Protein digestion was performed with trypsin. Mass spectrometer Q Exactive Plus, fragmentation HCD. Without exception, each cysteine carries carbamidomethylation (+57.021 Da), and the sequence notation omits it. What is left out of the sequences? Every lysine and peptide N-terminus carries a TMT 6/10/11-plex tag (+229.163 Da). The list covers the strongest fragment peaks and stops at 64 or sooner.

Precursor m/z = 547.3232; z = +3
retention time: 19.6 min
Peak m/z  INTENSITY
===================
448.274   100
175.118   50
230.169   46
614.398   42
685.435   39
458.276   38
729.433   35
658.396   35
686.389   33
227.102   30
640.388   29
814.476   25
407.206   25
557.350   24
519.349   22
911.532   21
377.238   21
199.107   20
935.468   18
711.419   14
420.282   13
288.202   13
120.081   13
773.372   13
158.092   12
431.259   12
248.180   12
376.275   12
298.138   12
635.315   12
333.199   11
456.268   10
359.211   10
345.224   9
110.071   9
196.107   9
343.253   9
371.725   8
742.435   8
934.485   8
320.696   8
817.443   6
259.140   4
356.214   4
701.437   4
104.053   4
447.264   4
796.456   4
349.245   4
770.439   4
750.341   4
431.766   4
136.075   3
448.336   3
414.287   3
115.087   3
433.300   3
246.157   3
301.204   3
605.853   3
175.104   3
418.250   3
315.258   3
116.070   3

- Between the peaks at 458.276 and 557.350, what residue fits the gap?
  The gap is 99.074, which matches valine (V), residue mass 99.068.

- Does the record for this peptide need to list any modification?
  No, there is none to report.

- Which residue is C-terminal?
  Arginine, i.e. R.

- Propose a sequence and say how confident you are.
  1. EVVTAPEAGVIVAR | high

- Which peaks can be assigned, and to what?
  175.118 y1, 246.157 y2, 345.224 y3, 614.398 y6, 685.435 y7, 814.476 y8, 911.532 y9, 456.268 y9^2, 359.211 b1, 458.276 b2, 557.350 b3, 658.396 b4, 729.433 b5, 158.092 y1-NH3, 447.264 y9-H2O^2, 640.388 b4-H2O, 711.419 b5-H2O, 701.437 a5, 199.107 int PE-CO, 227.102 int PE, 298.138 int APE, 230.169 tag ion
Probably co-isolated: IDIDMTR [z=2] - 407.206 y3, 635.315 y5, 686.389 b4, 750.341 y6